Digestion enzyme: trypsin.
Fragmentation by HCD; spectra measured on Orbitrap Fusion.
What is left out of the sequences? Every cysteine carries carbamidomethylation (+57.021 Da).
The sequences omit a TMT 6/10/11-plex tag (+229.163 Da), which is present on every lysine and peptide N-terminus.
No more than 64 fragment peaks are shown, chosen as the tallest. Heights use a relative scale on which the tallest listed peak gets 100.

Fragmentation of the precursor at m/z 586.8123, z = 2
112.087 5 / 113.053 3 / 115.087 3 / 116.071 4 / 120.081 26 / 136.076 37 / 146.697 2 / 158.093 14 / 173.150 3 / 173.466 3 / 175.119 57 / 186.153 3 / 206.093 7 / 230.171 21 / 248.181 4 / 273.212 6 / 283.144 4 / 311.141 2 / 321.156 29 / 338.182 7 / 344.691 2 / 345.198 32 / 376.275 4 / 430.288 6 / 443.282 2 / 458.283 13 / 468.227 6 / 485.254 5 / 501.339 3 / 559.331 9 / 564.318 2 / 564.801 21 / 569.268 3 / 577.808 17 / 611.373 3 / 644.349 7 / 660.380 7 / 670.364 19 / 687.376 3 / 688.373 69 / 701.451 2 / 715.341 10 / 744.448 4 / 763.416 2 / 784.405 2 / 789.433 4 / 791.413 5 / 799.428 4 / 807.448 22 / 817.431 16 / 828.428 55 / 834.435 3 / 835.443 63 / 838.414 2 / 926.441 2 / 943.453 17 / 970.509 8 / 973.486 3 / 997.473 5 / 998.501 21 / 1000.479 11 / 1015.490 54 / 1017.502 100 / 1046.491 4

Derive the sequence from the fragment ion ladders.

With a charge of 2+, the precursor at m/z 586.8123 amounts to 1171.610 Da as a neutral molecule.

Stepping through the y ions from the C-terminus, beginning from water plus a proton (19.018):
y1 175.119: +156.101 = R
y2 338.182: +163.063 = Y
y3 485.254: +147.072 = F
y5 715.341: +230.087 = a gap that could be E + T
y6 828.428: +113.087 = L/I
From the final y ion to the whole peptide (MH+): 344.19 = D with the terminal +229.16

Here is the b series, read from the N-terminus and starting from a proton (1.007):
b1 345.198: +344.191 = D with the terminal +229.16
b2 458.283: +113.085 = L/I
b4 688.373: +230.090 = a gap that could be E + T, or M + V
b5 835.443: +147.070 = F
b6 998.501: +163.058 = Y
Spacing between the final b ion and MH+ minus water: 156.11 = R

The steps fix DL[gap 230.090]FYR, where a mass stands for residues that they leave open. Any L could be I.

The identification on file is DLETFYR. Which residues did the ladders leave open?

- ET: calculated 230.090, observed 230.090
Its calculated mass is 1171.608 Da, and the precursor gives 1171.610.

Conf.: 0.98
Fragment annotation:
imm(R-NH3)	112.087
imm(F)	120.081
imm(Y)	136.076
y1-NH3	158.093
y1	175.119
tag ion	230.171
int(FY-CO)	283.144
int(FY)	311.141
y2-NH3	321.156
y2	338.182
b1	345.198
a2	430.288
b2	458.283
y3-NH3	468.227
y3	485.254
a3	559.331
y4-NH3	569.268
p-H2O(2+)	577.808
a4	660.380
b4-H2O	670.364
b4	688.373
y5	715.341
a5	807.448
b5-H2O	817.431
y6	828.428
b5	835.443
a6	970.509
b6	998.501